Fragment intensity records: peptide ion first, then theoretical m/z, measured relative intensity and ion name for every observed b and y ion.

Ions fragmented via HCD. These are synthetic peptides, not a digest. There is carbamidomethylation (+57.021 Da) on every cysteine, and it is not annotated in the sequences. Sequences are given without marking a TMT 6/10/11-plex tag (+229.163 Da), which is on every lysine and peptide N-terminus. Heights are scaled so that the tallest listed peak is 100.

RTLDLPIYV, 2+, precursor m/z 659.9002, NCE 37
118.086; 2 "y1" | 281.150; 21 "y2" | 358.219; 53 "b4²⁺"
414.761; 18 "b5²⁺" | 463.287; 100 "b6²⁺" | 487.319; 7 "b2"
491.286; 4 "y4" | 519.829; 34 "b7²⁺" | 601.361; 12 "b8²⁺"
604.370; 5 "y5" | 715.430; 33 "b4" | 828.514; 15 "b5"
1038.651; 14 "b7"

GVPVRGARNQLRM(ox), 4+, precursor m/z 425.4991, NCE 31
166.053; 10 "y1" | 287.192; 10 "b1" | 322.154; 8 "y2"
341.552; 12 "b8³⁺" | 369.745; 8 "b5²⁺" | 379.567; 8 "b9³⁺"
386.260; 100 "b2" | 398.256; 6 "b6²⁺" | 422.253; 25 "b10³⁺"
433.774; 10 "b7²⁺" | 435.238; 8 "y3" | 459.947; 19 "b11³⁺"
481.253; 13 "y8²⁺" | 511.825; 6 "b8²⁺" | 511.981; 8 "b12³⁺"
563.297; 4 "y4" | 582.381; 6 "b4"

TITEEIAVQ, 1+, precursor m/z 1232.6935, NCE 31
147.076; 1 "y1" | 331.218; 12 "b1" | 444.302; 14 "b2"
545.350; 13 "b3" | 674.392; 28 "b4" | 803.435; 100 "b5"
916.519; 63 "b6" | 987.556; 86 "b7" | 1086.624; 31 "b8"

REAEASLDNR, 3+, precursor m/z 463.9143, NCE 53
175.119; 60 "y1" | 193.639; 21 "b1²⁺" | 258.161; 13 "b2²⁺"
289.162; 100 "y2" | 293.679; 6 "b3²⁺" | 358.200; 31 "b4²⁺"
386.271; 6 "b1" | 393.719; 9 "b5²⁺" | 404.189; 9 "y3"
437.235; 7 "b6²⁺" | 515.314; 3 "b2" | 517.273; 3 "y4"
604.305; 6 "y5" | 675.342; 3 "y6" | 715.394; 9 "b4"
786.431; 3 "b5" | 873.463; 2 "b6"

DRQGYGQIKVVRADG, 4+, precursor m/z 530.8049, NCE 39
191.066; 13 "y2" | 251.153; 40 "b2²⁺" | 315.182; 13 "b3²⁺"
343.693; 7 "b4²⁺" | 345.197; 47 "b1" | 418.204; 13 "y4"
425.224; 7 "b5²⁺" | 453.735; 13 "b6²⁺" | 487.303; 33 "y7²⁺"
501.298; 33 "b2" | 502.293; 100 "b9³⁺" | 517.273; 27 "y5"
517.764; 67 "b7²⁺" | 535.316; 73 "b10³⁺" | 543.845; 33 "y8²⁺"
568.338; 33 "b11³⁺" | 592.674; 20 "y14³⁺" | 607.875; 27 "y9²⁺"
616.341; 27 "y6" | 629.357; 7 "b3" | 636.385; 93 "y10²⁺"
717.917; 40 "y11²⁺" | 746.428; 20 "y12²⁺" | 810.457; 13 "y13²⁺"
906.463; 7 "b6"

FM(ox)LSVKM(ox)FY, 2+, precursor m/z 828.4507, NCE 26
377.239; 63 "b1" | 524.274; 32 "b2" | 590.862; 53 "b6²⁺"
637.358; 39 "b3" | 664.380; 74 "b7²⁺" | 724.390; 26 "b4"
737.914; 100 "b8²⁺" | 823.459; 35 "b5" | 833.443; 39 "y4"
932.511; 16 "y5" | 1019.543; 54 "y6" | 1132.627; 27 "y7"
1279.663; 36 "y8"

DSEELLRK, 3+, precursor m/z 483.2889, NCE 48
266.692; 2 "y2²⁺" | 323.234; 3 "y3²⁺" | 345.197; 57 "b1"
376.276; 97 "y1" | 379.776; 15 "y4²⁺" | 432.229; 49 "b2"
444.297; 9 "y5²⁺" | 508.819; 3 "y6²⁺" | 536.795; 4 "b7²⁺"
552.335; 16 "y7²⁺" | 561.272; 92 "b3" | 690.314; 100 "b4"
803.398; 20 "b5" | 916.482; 6 "b6"

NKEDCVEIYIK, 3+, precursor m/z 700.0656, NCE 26
351.239; 1 "b2²⁺" | 376.276; 23 "y1" | 415.760; 9 "b3²⁺"
473.274; 92 "b4²⁺" | 489.360; 25 "y2" | 553.289; 14 "b5²⁺"
602.823; 42 "b6²⁺" | 652.423; 47 "y3" | 667.345; 76 "b7²⁺"
723.887; 100 "b8²⁺" | 765.507; 19 "y4" | 805.418; 39 "b9²⁺"
861.960; 21 "b10²⁺" | 894.550; 14 "y5" | 993.618; 2 "y6"
1153.649; 24 "y7"